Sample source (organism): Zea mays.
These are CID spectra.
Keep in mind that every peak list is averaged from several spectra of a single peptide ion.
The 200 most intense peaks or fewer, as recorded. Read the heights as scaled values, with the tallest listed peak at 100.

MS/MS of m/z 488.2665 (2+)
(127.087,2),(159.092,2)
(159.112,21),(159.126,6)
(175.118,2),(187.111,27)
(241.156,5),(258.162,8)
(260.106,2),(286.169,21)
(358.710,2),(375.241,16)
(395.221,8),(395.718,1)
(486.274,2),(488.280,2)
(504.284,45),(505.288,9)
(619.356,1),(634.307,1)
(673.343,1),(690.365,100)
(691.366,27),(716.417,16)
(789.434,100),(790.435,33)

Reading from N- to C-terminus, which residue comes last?
Arginine, symbol R.

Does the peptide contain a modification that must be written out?
The answer is no.

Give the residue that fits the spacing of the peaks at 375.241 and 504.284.
They sit 129.043 apart, and that matches glutamate (E) (residue mass 129.043).

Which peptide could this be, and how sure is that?
SVVWESLR (very strong)

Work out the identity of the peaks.
159.092 is immonium W; 159.112 is a2; 175.118 is y1; 187.111 is b2; 375.241 is y3; 395.221 is y6^2; 395.718 is y6^2 M+1; 486.274 is y4-H2O; 488.280 is precursor^2; 504.284 is y4; 505.288 is y4 M+1; 673.343 is y5-NH3; 690.365 is y5; 691.366 is y5 M+1; 789.434 is y6; 790.435 is y6 M+1

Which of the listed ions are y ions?
y1, y3, y4, y5 and y6.